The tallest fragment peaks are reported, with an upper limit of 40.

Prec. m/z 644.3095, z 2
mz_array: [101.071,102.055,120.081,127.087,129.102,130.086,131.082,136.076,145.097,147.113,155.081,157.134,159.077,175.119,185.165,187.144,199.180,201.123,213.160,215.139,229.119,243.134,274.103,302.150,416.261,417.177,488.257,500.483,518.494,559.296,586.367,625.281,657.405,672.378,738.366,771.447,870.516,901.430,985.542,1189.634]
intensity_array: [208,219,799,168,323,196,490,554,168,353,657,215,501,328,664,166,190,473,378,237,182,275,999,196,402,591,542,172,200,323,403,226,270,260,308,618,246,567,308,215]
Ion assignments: 274.103 (b3) | 120.081 (Imm-F) | 901.430 (y7) | 136.076 (Imm-Y) | 159.077 (b2) | 131.082 (a2) | 147.113 (y1) | 129.102 (y1-H2O) | 738.366 (y6) | 625.281 (y5) | 102.055 (Imm-E) | 130.086 (y1-NH3)
Rank 1: SADIYLSDEFK
Probability: 99%
Formula: C58H86N12O21; Theoretical neutral mass: 1286.6030 Da; Error: +1.1 ppm; Matched intensity: 38%; Cleavages seen: 6 of 10; Protein match: Uncharacterized protein (PLOB_00033580, A0ABN8NZN7); Protein's organism: Porites lobata; Measured neutral mass: 1286.604 Da; Residues the ladder does not order: S1-A2, S7-F10

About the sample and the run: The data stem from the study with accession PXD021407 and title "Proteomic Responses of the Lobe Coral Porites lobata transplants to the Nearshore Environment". The analysed material came from Porites lobata. Sample details: material: coral fragment; extract: host S9 post-mitochondrial protein fraction, tryptic digest. Protease: trypsin. The instrument was Q Exactive, and the fragmentation method was HCD.